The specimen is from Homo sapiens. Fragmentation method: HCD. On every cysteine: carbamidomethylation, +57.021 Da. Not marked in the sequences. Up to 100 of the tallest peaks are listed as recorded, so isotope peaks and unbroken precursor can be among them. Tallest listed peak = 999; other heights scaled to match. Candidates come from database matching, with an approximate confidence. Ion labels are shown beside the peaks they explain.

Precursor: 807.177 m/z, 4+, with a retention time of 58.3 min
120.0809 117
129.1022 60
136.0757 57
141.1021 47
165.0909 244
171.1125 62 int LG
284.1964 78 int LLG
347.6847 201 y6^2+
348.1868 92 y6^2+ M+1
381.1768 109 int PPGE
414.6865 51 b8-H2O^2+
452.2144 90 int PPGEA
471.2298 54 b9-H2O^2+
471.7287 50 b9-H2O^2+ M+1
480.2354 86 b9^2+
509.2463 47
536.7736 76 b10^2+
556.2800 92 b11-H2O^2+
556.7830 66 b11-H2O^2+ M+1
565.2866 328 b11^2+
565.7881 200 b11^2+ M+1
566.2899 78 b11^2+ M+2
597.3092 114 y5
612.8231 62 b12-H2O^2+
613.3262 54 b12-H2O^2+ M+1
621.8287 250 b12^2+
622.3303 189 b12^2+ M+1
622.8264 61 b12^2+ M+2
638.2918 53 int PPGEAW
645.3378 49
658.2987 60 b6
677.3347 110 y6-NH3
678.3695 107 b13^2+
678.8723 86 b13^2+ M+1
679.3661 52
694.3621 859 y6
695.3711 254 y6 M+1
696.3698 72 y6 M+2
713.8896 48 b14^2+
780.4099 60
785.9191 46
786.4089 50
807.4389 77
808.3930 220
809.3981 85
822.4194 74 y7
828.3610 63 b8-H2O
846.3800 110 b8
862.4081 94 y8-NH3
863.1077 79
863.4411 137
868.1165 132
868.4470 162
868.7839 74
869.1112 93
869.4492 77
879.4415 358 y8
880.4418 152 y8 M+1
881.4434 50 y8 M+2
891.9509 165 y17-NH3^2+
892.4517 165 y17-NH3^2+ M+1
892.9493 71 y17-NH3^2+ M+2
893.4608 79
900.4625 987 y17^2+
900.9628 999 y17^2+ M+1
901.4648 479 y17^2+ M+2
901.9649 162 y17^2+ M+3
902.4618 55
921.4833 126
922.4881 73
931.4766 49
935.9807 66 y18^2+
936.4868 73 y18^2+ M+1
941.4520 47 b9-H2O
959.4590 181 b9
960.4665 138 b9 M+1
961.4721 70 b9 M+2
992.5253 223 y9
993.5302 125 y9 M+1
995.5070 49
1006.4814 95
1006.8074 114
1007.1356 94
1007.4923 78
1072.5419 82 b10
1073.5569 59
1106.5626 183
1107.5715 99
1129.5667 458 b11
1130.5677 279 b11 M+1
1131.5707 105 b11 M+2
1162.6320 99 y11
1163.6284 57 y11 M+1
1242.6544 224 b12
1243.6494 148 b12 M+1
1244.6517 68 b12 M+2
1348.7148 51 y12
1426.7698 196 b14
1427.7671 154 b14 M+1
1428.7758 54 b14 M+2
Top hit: SRPMAN[+0.9840]STLLGLLAPPGEAWGILGQPPNRPN (99%)
Calculated mass: 3224.6765 Da; Protein: Neurexophilin-3 (NXPH3, O95157); Location: 57-87; Observed mass: 3224.679 Da; Order not fixed by the main ion series: S1-N6, S7-T8, P15-A19, G21-I22, P27-N31